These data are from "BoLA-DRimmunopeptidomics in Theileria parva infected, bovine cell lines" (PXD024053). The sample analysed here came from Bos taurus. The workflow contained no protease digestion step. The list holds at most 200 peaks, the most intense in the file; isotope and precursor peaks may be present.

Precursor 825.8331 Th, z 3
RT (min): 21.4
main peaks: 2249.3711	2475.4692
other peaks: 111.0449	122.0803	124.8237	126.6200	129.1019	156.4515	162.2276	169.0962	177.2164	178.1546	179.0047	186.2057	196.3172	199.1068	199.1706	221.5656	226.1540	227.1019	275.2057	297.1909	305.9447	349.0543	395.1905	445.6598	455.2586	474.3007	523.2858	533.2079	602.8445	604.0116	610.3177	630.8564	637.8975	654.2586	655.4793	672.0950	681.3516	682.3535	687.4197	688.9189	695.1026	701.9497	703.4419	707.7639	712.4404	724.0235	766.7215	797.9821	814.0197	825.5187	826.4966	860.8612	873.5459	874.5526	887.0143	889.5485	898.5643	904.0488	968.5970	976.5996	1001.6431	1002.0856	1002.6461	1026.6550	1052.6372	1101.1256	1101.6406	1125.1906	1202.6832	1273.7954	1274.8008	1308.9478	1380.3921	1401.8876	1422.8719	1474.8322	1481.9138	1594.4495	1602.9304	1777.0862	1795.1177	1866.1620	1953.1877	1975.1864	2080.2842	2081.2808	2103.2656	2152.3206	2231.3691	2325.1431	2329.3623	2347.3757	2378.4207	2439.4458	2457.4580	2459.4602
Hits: {"PEPAKSAPAPKKGSKKAVTKAQKK": 0.90}
Modifications: none
Calculated mass: 2474.4697 Da
Precursor mass error: +3.1 ppm
Cleavages seen: 16 of 23
Neutral mass: 2474.477 Da
Interpreted peaks: 129.1019 -> y1-H2O | 199.1068 -> a2 | 227.1019 -> b2 | 275.2057 -> y2 | 297.1909 -> internal PAK | 395.1905 -> b4 | 455.2586 -> internal PAKSA | 474.3007 -> y4 | 523.2858 -> b5 | 610.3177 -> b6 | 681.3516 -> b7 | 682.3535 -> b7 13C | 703.4419 -> y6 | 814.0197 -> y15^2+ | 873.5459 -> y8 | 874.5526 -> y8 13C | 887.0143 -> b18^2+ | 889.5485 -> y17-NH3^2+ | 1001.6431 -> y9 | 1002.6461 -> y9 13C | 1125.1906 -> y22^2+ | 1202.6832 -> b12 | 1273.7954 -> y12 | 1274.8008 -> y12 13C | 1401.8876 -> y13 | 1474.8322 -> b15 | 1602.9304 -> b16 | 1795.1177 -> y17 | 1866.1620 -> y18 | 1953.1877 -> y19 | 2081.2808 -> y20 | 2152.3206 -> y21 | 2231.3691 -> y22-H2O | 2249.3711 -> y22 | 2329.3623 -> b23 | 2378.4207 -> y23 | 2475.4692 -> prec